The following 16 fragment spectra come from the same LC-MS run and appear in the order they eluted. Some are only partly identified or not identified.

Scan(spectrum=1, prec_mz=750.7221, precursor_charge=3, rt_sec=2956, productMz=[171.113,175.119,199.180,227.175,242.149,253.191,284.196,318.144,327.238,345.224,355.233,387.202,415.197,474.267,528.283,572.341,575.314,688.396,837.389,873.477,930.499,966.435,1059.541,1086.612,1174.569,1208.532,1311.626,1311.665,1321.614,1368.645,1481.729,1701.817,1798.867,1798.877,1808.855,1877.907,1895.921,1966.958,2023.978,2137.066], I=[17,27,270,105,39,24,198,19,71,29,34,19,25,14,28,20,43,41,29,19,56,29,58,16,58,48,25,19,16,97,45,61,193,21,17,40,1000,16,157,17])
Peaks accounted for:
mz,ion
175.12,y1 +R
345.22,y3 +AV
474.27,y4 +E
575.31,y5 +T
688.40,y6 +L
873.48,y8 +GQ
930.50,y9 +G
1059.54,y10 +E
1174.57,y11 +D
1311.63,y12 +H
1368.65,y13 +G
1481.73,y14 +I
1701.82,y16 +GY
1798.87,y17 +P
1895.92,y18 +P
1966.96,y19 +A
2023.98,y20 +G
2137.07,y21 +I
227.18,b2 +LI
284.20,b3 +G
355.23,b4 +A
1877.91,y18-H2O
199.18,a2
327.24,a4
171.11,IG internal
242.15,QL internal
318.14,PGY internal
415.20,PPGY internal
528.28,PPGYI internal
Plausible peptides:
- LIGAPPGYIGHDEGGQLTEAVR (99%)
PTMs: none
Calculated monoisotopic mass: 2249.1440 Da
Protein match: Chaperone protein ClpB (clpB, Q99VB5)
Protein's organism: Staphylococcus aureus
Neutral mass: 2249.144 Da
Residues the ladder does not order: G7-Y8, G15-Q16, A20-V21

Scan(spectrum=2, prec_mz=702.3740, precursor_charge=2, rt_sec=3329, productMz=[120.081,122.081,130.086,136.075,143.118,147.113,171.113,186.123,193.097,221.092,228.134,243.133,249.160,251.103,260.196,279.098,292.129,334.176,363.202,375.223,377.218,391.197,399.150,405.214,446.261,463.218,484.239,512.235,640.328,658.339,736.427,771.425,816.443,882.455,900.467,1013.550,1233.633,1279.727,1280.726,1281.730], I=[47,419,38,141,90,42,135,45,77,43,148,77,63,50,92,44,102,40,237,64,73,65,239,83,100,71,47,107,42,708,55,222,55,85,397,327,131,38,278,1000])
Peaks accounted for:
mz,ion
147.11,y1 +K
260.20,y2 +I
375.22,y3 +D
446.26,y4 +A
658.34,y6 +PD
771.43,y7 +I
900.47,y8 +E
1013.55,y9 +I
1233.63,y11 +GY
171.11,b2 +VA
228.13,b3 +G
391.20,b4 +Y
130.09,y1-NH3
640.33,y6-H2O
882.46,y8-H2O
143.12,a2
363.20,a4
193.10,GY-CO internal
221.09,GY internal
243.13,IE internal
292.13,AGY internal
334.18,GYI internal
399.15,PDAD internal
405.21,AGYI internal
463.22,GYIE internal
512.24,PDADI internal
136.08,imm Y
Plausible peptides:
- VAGYIEIPDADIK (99%)
PTMs: none
Calculated monoisotopic mass: 1402.7344 Da
Neutral mass: 1402.733 Da
Residues the ladder does not order: V1-A2, P8-D9

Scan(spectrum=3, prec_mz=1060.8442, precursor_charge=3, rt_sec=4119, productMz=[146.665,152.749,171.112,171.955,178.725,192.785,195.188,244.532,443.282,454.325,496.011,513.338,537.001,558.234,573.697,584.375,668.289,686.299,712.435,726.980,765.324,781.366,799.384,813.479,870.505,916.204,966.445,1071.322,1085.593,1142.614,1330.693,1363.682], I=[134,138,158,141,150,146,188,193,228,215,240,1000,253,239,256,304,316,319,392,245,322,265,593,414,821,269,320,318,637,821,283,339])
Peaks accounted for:
mz,ion
513.34,y5
584.38,y6 +A
712.44,y8 +GA
813.48,y9 +T
870.51,y10 +G
1085.59,y13 +GGT
1142.61,y14 +G
686.30,b6
799.38,b7 +I
668.29,b6-H2O
781.37,b7-H2O
966.45,b9-H2O
171.11,VA internal
Plausible peptides:
- EQIEDAIQGADM[Oxidation]VFVTSGMGGGTGTGAAPVVAK (75%)
- EQIEDAIQGADMVFVTSGM[Oxidation]GGGTGTGAAPVVAK (15%)
Localization is not certain.
Neutral mass: 3179.511 Da

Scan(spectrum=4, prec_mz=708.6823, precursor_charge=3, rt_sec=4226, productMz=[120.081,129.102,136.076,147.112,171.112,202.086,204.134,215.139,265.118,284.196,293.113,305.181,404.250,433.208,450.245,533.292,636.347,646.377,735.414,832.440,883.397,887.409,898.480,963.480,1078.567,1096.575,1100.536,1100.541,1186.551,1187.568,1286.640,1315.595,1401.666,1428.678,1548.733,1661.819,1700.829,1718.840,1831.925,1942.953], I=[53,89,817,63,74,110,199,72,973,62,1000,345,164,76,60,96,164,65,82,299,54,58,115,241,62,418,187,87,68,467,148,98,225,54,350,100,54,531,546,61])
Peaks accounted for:
mz,ion
147.11,y1 +K
204.13,y2 +G
305.18,y3 +T
404.25,y4 +V
533.29,y5 +E
646.38,y6 +I
832.44,y8 +GE
963.48,y9 +M
1100.54,y10 +H
1187.57,y11 +S
1286.64,y12 +V
1401.67,y13 +D
1548.73,y14 +F
1661.82,y15 +L
1718.84,y16 +G
1831.93,y17 +I
293.11,b2 +YE
129.10,y1-H2O
1700.83,y16-H2O
1942.95,y18-H2O
265.12,a2
171.11,IG internal
284.20,IGL internal
433.21,GLFD internal
120.08,imm F
136.08,imm Y
Plausible peptides:
- YEIGLFDVSHMGEIEVTGK (99%)
PTMs: none
Calculated monoisotopic mass: 2123.0245 Da
Protein match: Aminomethyltransferase (gcvT, P64224)
Protein's organism: Staphylococcus aureus
Neutral mass: 2123.025 Da
Residues the ladder does not order: Y1-E2, G12-E13

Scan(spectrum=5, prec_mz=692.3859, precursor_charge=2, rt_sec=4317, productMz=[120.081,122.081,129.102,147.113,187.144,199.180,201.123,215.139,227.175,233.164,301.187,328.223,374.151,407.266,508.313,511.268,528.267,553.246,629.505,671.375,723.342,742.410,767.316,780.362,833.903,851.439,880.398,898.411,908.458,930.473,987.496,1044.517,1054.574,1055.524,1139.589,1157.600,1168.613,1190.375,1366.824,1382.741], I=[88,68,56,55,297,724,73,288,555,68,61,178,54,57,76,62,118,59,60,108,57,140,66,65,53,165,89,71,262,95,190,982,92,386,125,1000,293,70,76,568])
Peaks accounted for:
mz,ion
147.11,y1 +K
407.27,y3 +FL
508.31,y4 +T
671.38,y5 +Y
742.41,y6 +A
930.47,y8 +GM
987.50,y9 +G
1044.52,y10 +G
1157.60,y11 +I
227.18,b2 +II
129.10,y1-H2O
1139.59,y11-H2O
199.18,a2
120.08,imm F
Plausible peptides:
- IIIGGGMAYTFLK (99%)
PTMs: none
Calculated monoisotopic mass: 1382.7632 Da
Protein match: Phosphoglycerate kinase (pgk, P68820)
Protein's organism: Staphylococcus aureus
Neutral mass: 1382.757 Da
Residues the ladder does not order: G6-M7, F11-L12

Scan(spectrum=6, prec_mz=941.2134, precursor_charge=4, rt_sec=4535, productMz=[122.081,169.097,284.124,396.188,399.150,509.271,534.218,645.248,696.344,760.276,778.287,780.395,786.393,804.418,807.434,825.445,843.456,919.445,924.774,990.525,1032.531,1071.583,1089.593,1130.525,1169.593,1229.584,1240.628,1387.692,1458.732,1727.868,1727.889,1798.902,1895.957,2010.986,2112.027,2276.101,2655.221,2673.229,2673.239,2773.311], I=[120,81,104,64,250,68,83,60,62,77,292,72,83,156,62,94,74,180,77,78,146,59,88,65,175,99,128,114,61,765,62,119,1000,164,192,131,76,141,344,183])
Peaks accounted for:
mz,ion
804.42,y7
919.45,y8 +D
1032.53,y9 +L
1169.59,y10 +H
1240.63,y11 +A
1387.69,y12 +F
1458.73,y13 +A
780.40,y14 2+ +T
1727.87,y16 +PA
1798.90,y17 +A
1895.96,y18 +P
2010.99,y19 +D
2112.03,y20 +T
2673.24,y25
924.77,y26 3+ +V
843.46,b9
990.53,b10 +F
1089.59,b11 +V
2655.22,y25-H2O
825.45,b9-H2O
1071.58,b11-H2O
169.10,PA internal
284.12,PAD internal
399.15,PADD internal
509.27,PAPATA internal
Plausible peptides:
- GSVTSIQAVFVPADDYTDPAPATAFAHLDATTNLER (90%)
PTMs: none
Calculated monoisotopic mass: 3760.8220 Da
Protein match: ATP synthase subunit beta (atpD, P63679)
Protein's organism: Staphylococcus aureus
Neutral mass: 3760.824 Da
Residues the ladder does not order: G1-V9, P12-Y16, P21-A22, A30-R36

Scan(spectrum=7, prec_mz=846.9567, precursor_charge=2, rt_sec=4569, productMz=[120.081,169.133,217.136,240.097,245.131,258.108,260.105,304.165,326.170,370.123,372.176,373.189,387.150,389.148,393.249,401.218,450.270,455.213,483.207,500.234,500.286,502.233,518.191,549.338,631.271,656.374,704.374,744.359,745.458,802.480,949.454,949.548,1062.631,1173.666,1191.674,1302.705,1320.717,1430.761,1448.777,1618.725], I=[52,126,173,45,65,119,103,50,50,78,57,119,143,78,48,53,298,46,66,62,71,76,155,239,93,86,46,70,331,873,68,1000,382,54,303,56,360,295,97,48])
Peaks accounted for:
mz,ion
393.25,y3 +FVK
450.27,y4 +G
549.34,y5 +V
745.46,y7 +PV
802.48,y8 +G
949.55,y9 +F
1062.63,y10 +I
1191.67,y11 +E
1320.72,y12 +E
1448.78,y13 +Q
245.13,b2 +IM
373.19,b3 +Q
502.23,b4 +E
631.27,b5 +E
744.36,b6 +I
1173.67,y11-H2O
1302.71,y12-H2O
1430.76,y13-H2O
217.14,a2
240.10,QE-H2O internal
258.11,QE internal
260.11,MQ internal
304.17,VGF internal
372.18,EEI internal
387.15,QEE internal
389.15,MQE internal
401.22,FGPV internal
500.23,QEEI internal
500.29,PVVGF internal
518.19,MQEE internal
120.08,imm F
Plausible peptides:
- IMQEEIFGPVVGFVK (99%)
PTMs: none
Calculated monoisotopic mass: 1691.8957 Da
Protein match: 1-pyrroline-5-carboxylate dehydrogenase (rocA, P63939)
Protein's organism: Staphylococcus aureus
Neutral mass: 1691.899 Da
Residues the ladder does not order: I1-M2, P9-V10, F13-K15

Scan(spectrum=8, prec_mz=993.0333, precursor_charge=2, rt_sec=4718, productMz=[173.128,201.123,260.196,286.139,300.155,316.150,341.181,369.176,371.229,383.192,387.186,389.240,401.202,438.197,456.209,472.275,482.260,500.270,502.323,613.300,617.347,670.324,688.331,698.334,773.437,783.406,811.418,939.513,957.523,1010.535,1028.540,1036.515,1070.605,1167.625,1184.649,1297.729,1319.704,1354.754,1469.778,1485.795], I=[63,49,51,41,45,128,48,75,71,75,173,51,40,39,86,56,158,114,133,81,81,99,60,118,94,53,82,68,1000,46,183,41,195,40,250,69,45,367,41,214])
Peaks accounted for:
mz,ion
260.20,y2 +IK
389.24,y3 +E
502.32,y4 +I
617.35,y5 +D
773.44,y7 +GV
957.52,y9 +PS
1070.61,y10 +L
1184.65,y11 +N
1297.73,y12 +L
1354.75,y13 +G
1485.80,y14 +M
201.12,b2 +TV
316.15,b3 +D
387.19,b4 +A
500.27,b5 +L
688.33,b7 +MG
1028.54,b10 +LNL
371.23,y3-H2O
939.51,y9-H2O
1167.63,y11-NH3
369.18,b4-H2O
482.26,b5-H2O
613.30,b6-H2O
670.32,b7-H2O
783.41,b8-H2O
1010.54,b10-H2O
173.13,a2
472.28,a5
286.14,VDA internal
300.16,DAL internal
341.18,PSGV internal
456.21,PSGVD internal
Plausible peptides:
- TVDALMGLNLPSGVDIEIK (99%)
PTMs: none
Calculated monoisotopic mass: 1984.0551 Da
Protein match: Small ribosomal subunit protein uS10 (rpsJ, Q931G5)
Protein's organism: Staphylococcus aureus
Neutral mass: 1984.052 Da
Residues the ladder does not order: T1-V2, P11-S12, G13-V14, I18-K19

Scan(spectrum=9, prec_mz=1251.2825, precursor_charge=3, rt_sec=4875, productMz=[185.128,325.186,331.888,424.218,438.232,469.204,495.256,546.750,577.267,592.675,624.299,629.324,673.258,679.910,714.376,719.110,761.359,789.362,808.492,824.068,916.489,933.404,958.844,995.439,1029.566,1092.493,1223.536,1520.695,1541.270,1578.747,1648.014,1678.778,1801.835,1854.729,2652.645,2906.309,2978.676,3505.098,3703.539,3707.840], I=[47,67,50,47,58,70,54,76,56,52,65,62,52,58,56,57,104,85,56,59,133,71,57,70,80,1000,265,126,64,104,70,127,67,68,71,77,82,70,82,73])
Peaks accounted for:
mz,ion
424.22,y3 +YNK
495.26,y4 +A
624.30,y5 +E
995.44,y9
1092.49,y10 +P
546.75,y10 2+
1223.54,y11 +M
1520.70,y14 +PSL
789.36,y15 2+ +G
1678.78,y16 +T
185.13,b2 +AL
916.49,b9
1029.57,b10 +I
469.20,PGGQE internal
Plausible peptides:
- ALAQSAINFIGM[Oxidation]GVSGGEIGALTGPSLMPGGQEEAYNK (90%)
PTMs: oxidation on M12
Calculated monoisotopic mass: 3750.8233 Da
Protein match: 6-phosphogluconate dehydrogenase, decarboxylating (gnd, Q931R3)
Protein's organism: Staphylococcus aureus
Neutral mass: 3750.826 Da
Residues the ladder does not order: A1-L2, A3-F9, G11-L22, P25-L27, G30-E33, Y36-K38

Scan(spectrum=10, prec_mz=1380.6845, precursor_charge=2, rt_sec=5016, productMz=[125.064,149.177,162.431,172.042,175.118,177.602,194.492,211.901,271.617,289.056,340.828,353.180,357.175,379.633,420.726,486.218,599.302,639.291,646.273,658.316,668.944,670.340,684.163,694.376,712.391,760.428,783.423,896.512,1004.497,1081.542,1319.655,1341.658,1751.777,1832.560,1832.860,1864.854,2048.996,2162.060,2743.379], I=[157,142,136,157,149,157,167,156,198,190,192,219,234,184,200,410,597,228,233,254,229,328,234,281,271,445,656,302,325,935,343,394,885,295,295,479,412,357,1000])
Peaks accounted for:
mz,ion
175.12,y1 +R
760.43,y6
1004.50,y8 +ED
1319.66,y11 +LSD
1751.78,y15
1864.85,y16 +L
2049.00,y18 +AI
2162.06,y19 +I
1081.54,y19 2+
486.22,b4
599.30,b5 +I
712.39,b6 +I
783.42,b7 +A
896.51,b8 +I
353.18,b3-H2O
694.38,b6-H2O
357.18,LQD internal
Plausible peptides:
- ELQDIIAILGMDELSDEDKQTVER (90%)
PTMs: none
Calculated monoisotopic mass: 2759.3535 Da
Protein match: ATP synthase subunit beta (atpD, P63679)
Protein's organism: Staphylococcus aureus
Neutral mass: 2759.354 Da
Residues the ladder does not order: E1-D4, G10-E13, L14-D16, E17-D18, K19-E23

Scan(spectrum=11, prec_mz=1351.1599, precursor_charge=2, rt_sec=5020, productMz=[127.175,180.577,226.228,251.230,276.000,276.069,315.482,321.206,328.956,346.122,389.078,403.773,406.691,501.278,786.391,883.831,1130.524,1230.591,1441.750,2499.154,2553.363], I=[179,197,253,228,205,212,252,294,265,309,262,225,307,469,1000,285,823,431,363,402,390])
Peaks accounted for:
mz,ion
501.28,y4
786.39,y7 +GPM
1130.52,y11
1441.75,y14 +LVV
Plausible peptides:
- NMITGAAQMDGGILVVSAADGPMPQTR (60%)
Neutral mass: 2700.305 Da

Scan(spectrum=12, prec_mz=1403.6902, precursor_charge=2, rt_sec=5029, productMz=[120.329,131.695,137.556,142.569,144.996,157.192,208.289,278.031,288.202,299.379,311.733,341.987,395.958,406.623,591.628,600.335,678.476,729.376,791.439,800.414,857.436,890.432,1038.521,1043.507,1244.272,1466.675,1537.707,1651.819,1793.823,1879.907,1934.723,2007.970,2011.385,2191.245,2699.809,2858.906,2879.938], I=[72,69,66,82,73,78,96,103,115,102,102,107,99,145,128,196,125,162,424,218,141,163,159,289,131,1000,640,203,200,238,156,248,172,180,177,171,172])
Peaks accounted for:
mz,ion
288.20,y2 +IR
791.44,y7
1466.68,y13
1537.71,y14 +A
600.34,b6
729.38,b7 +E
800.41,b8 +A
857.44,b9 +G
1043.51,b11 +AD
Plausible peptides:
- TAISQVEAGADIIAPSNMMDGFVAEIR (90%)
PTMs: none
Calculated monoisotopic mass: 2805.3677 Da
Neutral mass: 2805.366 Da
Residues the ladder does not order: T1-V6, A10-D11, P15-D20, G21-E25, I26-R27

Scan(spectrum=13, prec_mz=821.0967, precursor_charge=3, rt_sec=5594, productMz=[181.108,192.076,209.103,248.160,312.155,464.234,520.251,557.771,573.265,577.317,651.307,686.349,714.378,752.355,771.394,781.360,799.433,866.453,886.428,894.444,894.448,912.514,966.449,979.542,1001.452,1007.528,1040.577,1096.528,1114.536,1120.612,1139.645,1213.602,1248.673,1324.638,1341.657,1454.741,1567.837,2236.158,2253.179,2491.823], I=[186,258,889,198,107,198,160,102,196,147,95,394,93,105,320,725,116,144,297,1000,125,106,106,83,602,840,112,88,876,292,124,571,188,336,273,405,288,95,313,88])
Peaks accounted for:
mz,ion
248.16,y2 +TK
464.23,y4 +TD
577.32,y5 +L
714.38,y6 +H
771.39,y7 +G
886.43,y8 +D
1001.45,y9 +D
1114.54,y10 +L
557.77,y10 2+
1213.60,y11 +V
1341.66,y12 +Q
1454.74,y13 +L
1567.84,y14 +L
2253.18,y20
209.10,b2 +AH
520.25,b5 +PDV
781.36,b7 +FN
894.45,b8 +I
1007.53,b9 +L
1120.61,b10 +L
1248.67,b11 +Q
1096.53,y10-H2O
1324.64,y12-NH3
2236.16,y20-NH3
181.11,a2
866.45,a8
312.16,PDV internal
573.27,PDVFN internal
686.35,PDVFNI internal
Plausible peptides:
- AHPDVFNILLQVLDDGHLTDTK (99%)
PTMs: none
Calculated monoisotopic mass: 2460.2649 Da
Protein match: ATP-dependent Clp protease ATP-binding subunit ClpC (clpC, Q99W78)
Protein's organism: Staphylococcus aureus
Neutral mass: 2460.268 Da
Residues the ladder does not order: A1-H2, P3-V5, F6-N7, T19-D20, T21-K22

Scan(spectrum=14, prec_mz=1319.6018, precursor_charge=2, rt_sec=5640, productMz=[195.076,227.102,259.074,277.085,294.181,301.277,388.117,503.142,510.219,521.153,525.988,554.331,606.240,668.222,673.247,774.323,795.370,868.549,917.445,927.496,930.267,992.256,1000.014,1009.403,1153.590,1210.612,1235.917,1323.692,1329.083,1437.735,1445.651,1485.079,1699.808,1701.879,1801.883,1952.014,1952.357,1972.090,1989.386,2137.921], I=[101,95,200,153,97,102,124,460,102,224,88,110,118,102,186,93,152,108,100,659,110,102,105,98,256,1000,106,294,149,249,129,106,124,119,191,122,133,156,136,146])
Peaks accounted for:
mz,ion
294.18,y2 +FK
554.33,y4 +FL
927.50,y7 +PEF
1153.59,y9 +PE
1210.61,y10 +G
1323.69,y11 +L
1437.74,y12 +N
277.09,b2 +EM[Oxidation]
521.15,b4 +ED
259.07,b2-H2O
388.12,b3-H2O
503.14,b4-H2O
673.25,b6-H2O
774.32,b7-CH4SO
227.10,PE internal
Plausible peptides:
- EM[Oxidation]EDLGFTDFNLGPEPEFFLFK (90%)
PTMs: oxidation on M2
Calculated monoisotopic mass: 2637.1985 Da
Neutral mass: 2637.189 Da
Residues the ladder does not order: E1-M2, E3-D4, L5-F10, P14-E15, P16-F18, F19-L20, F21-K22

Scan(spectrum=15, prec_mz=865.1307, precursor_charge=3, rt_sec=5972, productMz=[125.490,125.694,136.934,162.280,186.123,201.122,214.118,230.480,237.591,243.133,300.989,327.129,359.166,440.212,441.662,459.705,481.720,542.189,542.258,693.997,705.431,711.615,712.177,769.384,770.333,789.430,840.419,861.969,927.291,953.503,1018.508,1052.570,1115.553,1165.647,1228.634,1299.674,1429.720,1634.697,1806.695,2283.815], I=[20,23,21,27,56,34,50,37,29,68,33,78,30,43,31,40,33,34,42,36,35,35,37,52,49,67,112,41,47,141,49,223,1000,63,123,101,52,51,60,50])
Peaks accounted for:
mz,ion
789.43,y7
1018.51,y9 +ND
1115.55,y10 +P
1228.63,y11 +I
1299.67,y12 +A
214.12,b2 +NV
542.26,b5 +EQA
769.38,b8 +GAV
840.42,b9 +A
953.50,b10 +L
1052.57,b11 +V
1165.65,b12 +L
186.12,a2
201.12,IS internal
243.13,LE internal
327.13,PND internal
440.21,IPND internal
Plausible peptides:
- NVEQAGAVALVLEAIPNDLAEEISK (99%)
PTMs: none
Calculated monoisotopic mass: 2592.3647 Da
Protein match: 3-methyl-2-oxobutanoate hydroxymethyltransferase (panB, Q931E6)
Protein's organism: Staphylococcus aureus
Neutral mass: 2592.370 Da
Residues the ladder does not order: N1-V2, E3-A5, G6-V8, N17-D18, L19-K25

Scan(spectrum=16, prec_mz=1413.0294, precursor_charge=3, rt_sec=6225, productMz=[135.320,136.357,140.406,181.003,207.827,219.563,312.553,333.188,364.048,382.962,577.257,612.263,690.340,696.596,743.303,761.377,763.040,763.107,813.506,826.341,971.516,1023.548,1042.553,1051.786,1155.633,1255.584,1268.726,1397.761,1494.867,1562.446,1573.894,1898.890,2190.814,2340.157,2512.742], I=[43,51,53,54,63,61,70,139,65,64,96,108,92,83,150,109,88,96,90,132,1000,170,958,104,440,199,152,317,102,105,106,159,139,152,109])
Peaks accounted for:
mz,ion
333.19,y3 +GTR
577.26,y5 +ED
690.34,y6 +I
761.38,y7 +A
971.52,y9 +PI
1042.55,y10 +A
1155.63,y11 +I
1268.73,y12 +L
1397.76,y13 +E
2340.16,y22
1023.55,b10
612.26,PGDNVE internal
Plausible peptides:
- TTDVTGVVHLPEGTEMVMPGDNVEMTVELIAPIAIEDGTR (90%)
PTMs: none
Calculated monoisotopic mass: 4236.0640 Da
Protein match: Elongation factor Tu (tuf, P64028)
Protein's organism: Staphylococcus aureus
Neutral mass: 4236.066 Da
Residues the ladder does not order: T1-L10, P11-M18, P19-V27, P32-I33, E36-D37, G38-R40

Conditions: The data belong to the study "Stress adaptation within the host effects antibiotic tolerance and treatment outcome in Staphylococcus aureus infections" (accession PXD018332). Sampled organism(s): Staphylococcus aureus. The sample: extract: insoluble protein fraction, trypsin digest. Cleaved with trypsin. Acquisition instrument: Q Exactive.